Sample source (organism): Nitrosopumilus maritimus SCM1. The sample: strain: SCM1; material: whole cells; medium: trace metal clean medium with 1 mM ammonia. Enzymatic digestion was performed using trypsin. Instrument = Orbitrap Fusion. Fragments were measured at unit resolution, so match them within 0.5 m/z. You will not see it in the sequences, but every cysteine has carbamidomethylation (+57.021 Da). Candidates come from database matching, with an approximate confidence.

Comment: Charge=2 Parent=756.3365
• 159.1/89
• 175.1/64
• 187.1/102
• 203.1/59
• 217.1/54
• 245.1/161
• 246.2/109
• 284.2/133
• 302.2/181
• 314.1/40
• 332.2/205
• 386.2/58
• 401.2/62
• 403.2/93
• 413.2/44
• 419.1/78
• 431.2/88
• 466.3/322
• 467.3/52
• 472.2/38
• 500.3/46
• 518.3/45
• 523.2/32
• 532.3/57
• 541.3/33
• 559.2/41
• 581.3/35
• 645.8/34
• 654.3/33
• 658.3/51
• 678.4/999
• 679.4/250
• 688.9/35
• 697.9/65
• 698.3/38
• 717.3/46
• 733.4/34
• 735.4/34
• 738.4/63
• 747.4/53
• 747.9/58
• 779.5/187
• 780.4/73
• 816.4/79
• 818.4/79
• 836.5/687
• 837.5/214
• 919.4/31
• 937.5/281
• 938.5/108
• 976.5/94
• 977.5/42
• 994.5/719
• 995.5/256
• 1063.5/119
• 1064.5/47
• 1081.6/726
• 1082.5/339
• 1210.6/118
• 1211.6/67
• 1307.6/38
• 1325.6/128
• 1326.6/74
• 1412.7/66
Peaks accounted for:
678.4 → y6
1081.6 → y11
994.5 → y10
836.5 → y8
1082.5 → y11 isotope
466.3 → y4
937.5 → y9
995.5 → y10 isotope
679.4 → y6 isotope
837.5 → y8 isotope
779.5 → y7
302.2 → b3
284.2 → b3-H2O
1325.6 → y13
1063.5 → y11-H2O
1210.6 → y12
246.2 → y2
938.5 → y9 isotope
187.1 → b2
976.5 → y10-H2O
403.2 → a4
159.1 → a2
431.2 → b4
816.4 → b9-H2O
818.4 → y8-H2O
1326.6 → y13 isotope
780.4 → y7 isotope
1211.6 → y12 isotope
1412.7 → y14
697.9 → y14-H2O^2
175.1 → y1
532.3 → y11-H2O^2
747.4 → precursor-H2O^2
467.3 → y4 isotope
658.3 → b7-H2O
500.3 → b5-H2O
518.3 → b5
413.2 → b4-H2O
1307.6 → y13-H2O
581.3 → y5
733.4 → b8
541.3 → y11^2
654.3 → y13-H2O^2
919.4 → y9-H2O
Candidates:
1. VSDESGTGTPDGYAR (99%)
Modifications: none; Chemical formula: C61H94N18O27; Calculated monoisotopic mass: 1510.6536 Da; Error: +3.2 ppm; Cleavages seen: 13 of 14; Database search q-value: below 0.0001; Protein's organism: Nitrosopumilus maritimus; Neutral mass: 1510.658 Da; Residues the ladder does not order: G12-Y13